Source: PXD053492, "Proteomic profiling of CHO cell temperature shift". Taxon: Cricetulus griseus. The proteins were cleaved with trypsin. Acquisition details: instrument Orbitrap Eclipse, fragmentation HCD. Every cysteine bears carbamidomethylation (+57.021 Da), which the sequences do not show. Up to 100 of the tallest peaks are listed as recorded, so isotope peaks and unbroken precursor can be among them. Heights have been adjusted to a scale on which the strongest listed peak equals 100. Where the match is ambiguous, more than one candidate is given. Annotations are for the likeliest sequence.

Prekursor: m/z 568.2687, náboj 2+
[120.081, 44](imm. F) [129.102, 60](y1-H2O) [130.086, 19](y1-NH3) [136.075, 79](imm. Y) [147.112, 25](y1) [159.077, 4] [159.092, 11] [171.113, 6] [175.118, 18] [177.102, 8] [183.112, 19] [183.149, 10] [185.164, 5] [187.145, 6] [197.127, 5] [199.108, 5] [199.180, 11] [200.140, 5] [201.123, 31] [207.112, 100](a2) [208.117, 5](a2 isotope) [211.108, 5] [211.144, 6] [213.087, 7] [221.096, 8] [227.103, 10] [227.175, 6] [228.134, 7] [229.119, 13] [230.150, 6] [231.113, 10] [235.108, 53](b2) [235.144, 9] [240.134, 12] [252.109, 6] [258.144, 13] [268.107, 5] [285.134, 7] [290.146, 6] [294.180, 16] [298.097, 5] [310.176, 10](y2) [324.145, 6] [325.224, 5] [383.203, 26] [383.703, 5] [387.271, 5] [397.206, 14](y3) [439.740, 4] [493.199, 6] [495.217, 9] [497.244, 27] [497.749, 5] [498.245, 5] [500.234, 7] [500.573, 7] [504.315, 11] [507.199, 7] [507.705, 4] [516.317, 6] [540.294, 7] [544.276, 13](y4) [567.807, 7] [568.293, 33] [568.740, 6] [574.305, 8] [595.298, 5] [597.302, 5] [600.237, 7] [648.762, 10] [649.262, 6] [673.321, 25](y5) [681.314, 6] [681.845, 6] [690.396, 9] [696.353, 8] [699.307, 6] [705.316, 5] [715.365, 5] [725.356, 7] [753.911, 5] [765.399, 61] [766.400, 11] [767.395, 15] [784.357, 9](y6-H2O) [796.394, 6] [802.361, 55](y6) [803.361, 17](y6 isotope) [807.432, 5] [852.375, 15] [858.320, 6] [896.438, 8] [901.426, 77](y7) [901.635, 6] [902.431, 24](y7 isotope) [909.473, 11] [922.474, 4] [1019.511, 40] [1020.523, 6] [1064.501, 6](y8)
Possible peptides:
1. AYVEEFSYK (prob. 99%)
Calculated monoisotopic mass: 1134.5233 Da; Precursor error: -0.4 ppm; Bond coverage: 8 of 8; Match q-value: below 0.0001; Observed mass: 1134.523 Da